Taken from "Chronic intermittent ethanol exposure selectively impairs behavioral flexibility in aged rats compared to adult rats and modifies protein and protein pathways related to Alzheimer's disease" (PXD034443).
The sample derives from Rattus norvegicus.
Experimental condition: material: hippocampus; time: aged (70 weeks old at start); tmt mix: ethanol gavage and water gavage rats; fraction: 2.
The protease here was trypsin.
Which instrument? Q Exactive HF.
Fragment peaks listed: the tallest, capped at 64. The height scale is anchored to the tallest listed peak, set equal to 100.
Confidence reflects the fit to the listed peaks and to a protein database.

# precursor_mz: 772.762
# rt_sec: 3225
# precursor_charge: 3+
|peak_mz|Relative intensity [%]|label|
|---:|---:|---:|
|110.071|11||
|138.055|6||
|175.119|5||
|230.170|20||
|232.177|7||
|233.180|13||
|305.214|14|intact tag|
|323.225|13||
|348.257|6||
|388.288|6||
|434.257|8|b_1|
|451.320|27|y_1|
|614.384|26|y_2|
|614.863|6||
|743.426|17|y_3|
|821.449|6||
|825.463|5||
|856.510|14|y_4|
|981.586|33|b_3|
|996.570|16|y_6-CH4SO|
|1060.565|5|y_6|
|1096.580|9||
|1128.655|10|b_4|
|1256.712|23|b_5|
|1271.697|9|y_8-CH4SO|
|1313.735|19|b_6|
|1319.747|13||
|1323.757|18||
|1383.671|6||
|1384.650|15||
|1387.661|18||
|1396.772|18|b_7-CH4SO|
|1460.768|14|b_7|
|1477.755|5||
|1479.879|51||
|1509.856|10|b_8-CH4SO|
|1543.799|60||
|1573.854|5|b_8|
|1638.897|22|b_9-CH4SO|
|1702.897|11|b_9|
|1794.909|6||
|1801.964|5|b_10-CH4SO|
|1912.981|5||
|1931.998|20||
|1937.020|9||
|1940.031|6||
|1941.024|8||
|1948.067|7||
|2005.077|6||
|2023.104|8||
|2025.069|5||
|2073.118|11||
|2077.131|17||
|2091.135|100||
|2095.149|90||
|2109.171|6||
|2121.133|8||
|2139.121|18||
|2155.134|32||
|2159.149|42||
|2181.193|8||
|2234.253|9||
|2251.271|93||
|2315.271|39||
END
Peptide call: (tmtpro)-EK(tmtpro)DFQGM(ox)LEYK(tmtpro), 99%
Modified residues: a TMTpro tag on the N-terminus, a TMTpro tag on K2, oxidation on M7 and a TMTpro tag on K11
Molecular formula: C86[13C]21H169N17[15N]6O30S
Theoretical neutral mass: 2315.2653 Da
Cleavages seen: 9 of 10
Source protein: Unconventional myosin-Va (Myo5a, A0A8I5ZJ51)
Protein positions: 1492-1502
Organism: Rattus norvegicus
Residues whose order the peaks leave open: K2-D3